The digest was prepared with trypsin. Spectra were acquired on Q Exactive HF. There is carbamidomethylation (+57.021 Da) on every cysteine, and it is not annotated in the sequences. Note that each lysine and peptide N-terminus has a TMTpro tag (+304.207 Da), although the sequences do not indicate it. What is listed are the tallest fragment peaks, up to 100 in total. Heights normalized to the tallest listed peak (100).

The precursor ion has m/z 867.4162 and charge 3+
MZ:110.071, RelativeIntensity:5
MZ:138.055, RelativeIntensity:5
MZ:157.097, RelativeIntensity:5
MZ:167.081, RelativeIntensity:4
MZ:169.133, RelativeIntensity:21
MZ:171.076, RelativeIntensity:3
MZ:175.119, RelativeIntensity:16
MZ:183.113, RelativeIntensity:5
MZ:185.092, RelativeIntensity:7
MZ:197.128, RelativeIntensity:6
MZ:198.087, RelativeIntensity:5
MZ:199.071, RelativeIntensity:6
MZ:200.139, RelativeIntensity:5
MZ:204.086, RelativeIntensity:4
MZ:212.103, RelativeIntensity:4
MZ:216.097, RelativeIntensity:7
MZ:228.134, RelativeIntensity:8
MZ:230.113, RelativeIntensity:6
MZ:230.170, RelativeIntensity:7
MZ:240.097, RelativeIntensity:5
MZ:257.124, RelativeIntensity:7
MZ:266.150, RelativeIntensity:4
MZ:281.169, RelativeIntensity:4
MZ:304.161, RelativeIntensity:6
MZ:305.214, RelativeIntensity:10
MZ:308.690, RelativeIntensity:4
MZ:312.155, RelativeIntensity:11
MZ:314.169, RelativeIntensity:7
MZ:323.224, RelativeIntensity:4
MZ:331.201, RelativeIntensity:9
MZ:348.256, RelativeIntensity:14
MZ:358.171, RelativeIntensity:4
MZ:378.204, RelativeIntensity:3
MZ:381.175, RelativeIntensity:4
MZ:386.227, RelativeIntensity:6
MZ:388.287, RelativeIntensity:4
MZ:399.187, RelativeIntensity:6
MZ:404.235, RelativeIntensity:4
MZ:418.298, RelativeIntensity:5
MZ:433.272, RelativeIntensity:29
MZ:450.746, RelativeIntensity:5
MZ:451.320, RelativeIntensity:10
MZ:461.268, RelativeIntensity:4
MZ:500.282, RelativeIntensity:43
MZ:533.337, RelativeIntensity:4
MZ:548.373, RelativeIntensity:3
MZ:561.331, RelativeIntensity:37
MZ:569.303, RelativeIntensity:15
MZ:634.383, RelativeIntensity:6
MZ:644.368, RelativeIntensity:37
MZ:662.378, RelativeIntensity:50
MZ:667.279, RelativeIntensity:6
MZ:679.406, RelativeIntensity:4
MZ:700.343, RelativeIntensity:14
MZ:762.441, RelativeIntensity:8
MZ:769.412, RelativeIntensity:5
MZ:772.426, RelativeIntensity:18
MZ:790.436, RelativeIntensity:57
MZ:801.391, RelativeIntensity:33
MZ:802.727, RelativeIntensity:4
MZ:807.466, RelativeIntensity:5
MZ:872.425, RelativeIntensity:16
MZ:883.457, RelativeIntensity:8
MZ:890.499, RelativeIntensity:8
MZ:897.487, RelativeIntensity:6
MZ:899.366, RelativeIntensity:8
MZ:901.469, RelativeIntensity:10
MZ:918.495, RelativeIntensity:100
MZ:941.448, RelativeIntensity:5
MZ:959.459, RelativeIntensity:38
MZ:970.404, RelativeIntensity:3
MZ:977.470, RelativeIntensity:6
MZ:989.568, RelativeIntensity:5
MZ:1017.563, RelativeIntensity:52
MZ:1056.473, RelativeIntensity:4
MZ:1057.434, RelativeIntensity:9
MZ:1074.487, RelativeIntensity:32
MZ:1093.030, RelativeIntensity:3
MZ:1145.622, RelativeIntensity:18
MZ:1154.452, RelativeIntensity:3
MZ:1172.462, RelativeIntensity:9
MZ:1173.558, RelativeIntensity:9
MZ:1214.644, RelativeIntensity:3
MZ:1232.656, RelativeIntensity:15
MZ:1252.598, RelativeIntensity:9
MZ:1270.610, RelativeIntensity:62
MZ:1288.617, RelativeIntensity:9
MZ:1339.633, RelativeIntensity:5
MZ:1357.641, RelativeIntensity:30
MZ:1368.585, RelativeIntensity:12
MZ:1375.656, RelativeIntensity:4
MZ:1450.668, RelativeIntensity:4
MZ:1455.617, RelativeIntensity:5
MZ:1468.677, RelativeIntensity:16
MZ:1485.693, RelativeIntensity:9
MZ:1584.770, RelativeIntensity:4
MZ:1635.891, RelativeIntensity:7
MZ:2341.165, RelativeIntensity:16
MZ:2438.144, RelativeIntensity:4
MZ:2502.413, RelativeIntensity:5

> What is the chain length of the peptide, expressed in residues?
Length: 20 residues.

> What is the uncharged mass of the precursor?
The expression (m/z − 1.00728) × 3 evaluates to 2599.227 Da.

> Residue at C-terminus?
R (arginine).

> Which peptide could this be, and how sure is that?
QQTQQVQSPVDSATMS[Phospho]PVER (99%)

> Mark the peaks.
int. SP-CO 157.097, int. SP-H2O 167.081, int. PV-CO 169.133, y1 175.119, int. SP 185.092, int. PV 197.128, int. QS-H2O 198.087, int. QV-CO 200.139, int. QT-H2O 212.103, int. QS 216.097, int. QV 228.134, int. QT 230.113, int. QQ 257.124, y2 304.161, tag ion 305.214, int. PVD 312.155, int. QTQ 358.171, int. SPVD 399.187, b1 433.272, y4 500.282, a2 533.337, b2 561.331, y5-H3PO4 569.303, a3 634.383, b3-H2O 644.368, b3 662.378, y5 667.279, y6-H3PO4 700.343, a4 762.441, b4-H2O 772.426, b4 790.436, y7-H3PO4 801.391, y8-H3PO4 872.425, a5 890.499, y7 899.366, b5-NH3 901.469, b5 918.495, y9-H3PO4 959.459, y8 970.404, a6 989.568, b6 1017.563, y9 1057.434, y10-H3PO4 1074.487, b7 1145.622, y10-H2O 1154.452, y10 1172.462, y11-H3PO4 1173.558, b8-H2O 1214.644, b8 1232.656, y12-H3PO4 1270.610, y13-H3PO4 1357.641, y12 1368.585, y13 1455.617, y14-H3PO4 1485.693, y15-H3PO4 1584.770